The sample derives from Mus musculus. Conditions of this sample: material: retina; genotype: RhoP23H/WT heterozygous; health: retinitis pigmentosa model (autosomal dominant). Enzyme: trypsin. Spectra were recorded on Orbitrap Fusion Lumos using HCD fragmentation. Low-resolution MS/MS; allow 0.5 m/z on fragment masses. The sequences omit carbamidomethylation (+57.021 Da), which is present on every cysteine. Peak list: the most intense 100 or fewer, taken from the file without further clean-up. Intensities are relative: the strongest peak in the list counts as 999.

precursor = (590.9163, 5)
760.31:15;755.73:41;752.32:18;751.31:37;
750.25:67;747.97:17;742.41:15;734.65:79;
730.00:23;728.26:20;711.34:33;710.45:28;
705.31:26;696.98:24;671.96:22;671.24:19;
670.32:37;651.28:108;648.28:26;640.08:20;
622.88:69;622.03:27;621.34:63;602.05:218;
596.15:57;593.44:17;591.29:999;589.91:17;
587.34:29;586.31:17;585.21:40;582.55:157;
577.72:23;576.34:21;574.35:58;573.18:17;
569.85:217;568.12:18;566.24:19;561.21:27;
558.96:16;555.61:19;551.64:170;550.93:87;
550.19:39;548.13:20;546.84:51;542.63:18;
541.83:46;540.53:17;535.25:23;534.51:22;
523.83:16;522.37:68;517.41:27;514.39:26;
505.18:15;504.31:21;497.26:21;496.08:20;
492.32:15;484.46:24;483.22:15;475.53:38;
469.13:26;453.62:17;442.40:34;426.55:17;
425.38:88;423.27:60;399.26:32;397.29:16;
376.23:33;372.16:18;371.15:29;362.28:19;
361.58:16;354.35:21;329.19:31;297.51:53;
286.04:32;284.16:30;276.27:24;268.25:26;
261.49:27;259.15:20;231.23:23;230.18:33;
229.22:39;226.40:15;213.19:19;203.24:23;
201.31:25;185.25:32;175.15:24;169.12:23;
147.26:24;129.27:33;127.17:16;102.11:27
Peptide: KPGAAPVEPSTLPPVSQSLHTPHSPYQK
How sure: 0.85
PTMs: none; Formula: C133H208N36O40; Calculated mass: 2949.5349 Da; Precursor error: +3.5 ppm; Intensity explained: 17%; Cleavages seen: 9 of 27; Organism: Mus musculus; Measured neutral mass: 2949.545 Da; Order taken from the database: K1-A4, P9-L12, V15-S24, P25-Q27
Peak annotations: 147.26 is y1+ | 535.25 is y4+ | 602.05 is y16+++ | 734.65 is y20+++ | 354.35 is b4+ | 425.38 is b5+ | 522.37 is b6+ | 621.34 is b7+ | 750.25 is b8+ | 671.96 is b14++ | 742.41 is y6-NH3+ | 397.29 is a5+ | 593.44 is a7+ | 426.55 is b5+ isotope | 751.31 is b8+ isotope